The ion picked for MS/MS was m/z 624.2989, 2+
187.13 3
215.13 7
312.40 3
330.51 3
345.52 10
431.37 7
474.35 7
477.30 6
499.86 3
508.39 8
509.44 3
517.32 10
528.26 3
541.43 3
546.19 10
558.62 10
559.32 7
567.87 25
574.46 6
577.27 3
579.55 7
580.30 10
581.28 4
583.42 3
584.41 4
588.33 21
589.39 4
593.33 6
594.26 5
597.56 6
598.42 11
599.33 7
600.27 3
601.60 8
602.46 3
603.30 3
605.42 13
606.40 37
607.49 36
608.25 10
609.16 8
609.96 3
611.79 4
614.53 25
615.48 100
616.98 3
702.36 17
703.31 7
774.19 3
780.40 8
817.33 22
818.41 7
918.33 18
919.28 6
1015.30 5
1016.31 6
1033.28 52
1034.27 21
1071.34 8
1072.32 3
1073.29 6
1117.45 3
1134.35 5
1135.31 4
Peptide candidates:
- ITDTDNNEGIR (99%)
Modified residues: none
Formula: C49H82N16O22
Monoisotopic mass: 1246.5790 Da
Error: +3.4 ppm
Bonds covered: 8 of 10
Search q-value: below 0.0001
Precursor neutral mass: 1246.583 Da
Order not fixed by the main ion series: E8-I10
What each peak is:
187.13: a2
215.13: b2
474.35: y4
517.32: y9^2+
528.26: b5-18
546.19: b5
567.87: y10^2+
588.33: y5
589.39: y5 isotope
615.48: precursor-18^2+
702.36: y6
703.31: y6 isotope
774.19: b7
817.33: y7
818.41: y7 isotope
918.33: y8
919.28: y8 isotope
1015.30: y9-18
1016.31: y9-17
1033.28: y9
1034.27: y9 isotope
1073.29: b10
1117.45: y10-17
1134.35: y10
1135.31: y10 isotope

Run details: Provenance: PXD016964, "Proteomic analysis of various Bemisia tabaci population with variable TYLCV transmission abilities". The biological material was derived from Bemisia tabaci. Adults ground in liquid nitrogen, TCA-acetone precipitation, urea solubilisation, DTT reduction, MMTS blocking, trypsin digestion, SPE desalting; nanoLC C18 on LTQ Orbitrap Velos, top-10 DDA, triplicate injections with blanks. Digestion was done with trypsin. Measured on LTQ Orbitrap Velos. Fragment masses are of low resolution, good to about 0.5 m/z.